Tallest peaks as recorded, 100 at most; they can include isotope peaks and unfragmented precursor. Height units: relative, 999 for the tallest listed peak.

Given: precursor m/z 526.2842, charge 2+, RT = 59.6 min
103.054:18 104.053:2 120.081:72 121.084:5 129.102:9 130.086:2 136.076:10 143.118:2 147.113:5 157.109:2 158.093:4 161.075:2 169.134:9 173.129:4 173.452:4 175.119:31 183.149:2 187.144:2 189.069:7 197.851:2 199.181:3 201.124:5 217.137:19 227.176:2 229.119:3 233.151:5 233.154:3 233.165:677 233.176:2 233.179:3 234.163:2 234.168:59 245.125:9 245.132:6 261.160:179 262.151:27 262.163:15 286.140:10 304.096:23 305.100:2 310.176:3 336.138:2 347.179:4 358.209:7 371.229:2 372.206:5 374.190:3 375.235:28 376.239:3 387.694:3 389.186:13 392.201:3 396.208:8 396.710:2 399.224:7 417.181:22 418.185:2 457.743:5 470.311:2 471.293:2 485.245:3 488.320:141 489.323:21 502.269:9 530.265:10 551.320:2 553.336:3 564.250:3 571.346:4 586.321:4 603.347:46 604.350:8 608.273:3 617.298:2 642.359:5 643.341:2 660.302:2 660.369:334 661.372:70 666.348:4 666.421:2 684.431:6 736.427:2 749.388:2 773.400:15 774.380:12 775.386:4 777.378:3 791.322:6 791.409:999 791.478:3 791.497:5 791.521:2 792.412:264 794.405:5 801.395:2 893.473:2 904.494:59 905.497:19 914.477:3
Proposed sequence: FIMGDLISR, almost certain, 99%
Mods: none; Chemical formula: C47H78N12O13S; Intensity explained: 85%; Bonds covered: 8 of 8; Species: Sulfurospirillum multivorans; Observed mass: 1050.554 Da; Residues whose order the peaks leave open: none
Labelled peaks: 104.05 = imm(M), 120.08 = imm(F), 121.08 = imm(F) iso1, 157.11 = y1-H2O, 158.09 = y1-NH3, 161.08 = int(MG-CO), 173.13 = int(IS-CO), 175.12 = y1, 189.07 = int(MG), 199.18 = int(LI-CO), 201.12 = int(IS), 217.14 = int(IM-CO), 227.18 = int(LI), 229.12 = int(DL), 233.17 = a2, 245.13 = y2-NH3, 245.13 = int(IM), 261.16 = b2, 262.15 = y2, 262.16 = b2 iso1, 286.14 = int(GDL), 304.10 = int(MGD), 305.10 = int(MGD) iso1, 358.21 = y3-NH3, 374.19 = b3-H2O, 375.24 = y3, 376.24 = y3 iso1, 387.69 = y7-NH3++, 392.20 = b3, 396.21 = y7++, 396.71 = y7++ iso1, 399.22 = int(GDLI), 417.18 = int(IMGD), 418.19 = int(IMGD) iso1, 470.31 = y4-H2O, 471.29 = y4-NH3, 488.32 = y4, 489.32 = y4 iso1, 564.25 = b5, 586.32 = y5-NH3, 603.35 = y5, 604.35 = y5 iso1, 642.36 = y6-H2O, 643.34 = y6-NH3, 660.37 = y6, 661.37 = y6 iso1, 773.40 = y7-H2O, 774.38 = y7-NH3, 775.39 = y7-NH3 iso1, 791.41 = y7, 904.49 = y8, 905.50 = y8 iso1

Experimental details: Species listed for the study: Sulfurospirillum multivorans and Sulfurospirillum cavolei NBRC 109482. Sample details: material: cells; extract: crude extract, short SDS gel cleanup. Cleaved with trypsin. The instrument in this experiment was Orbitrap Fusion; ions were fragmented by HCD.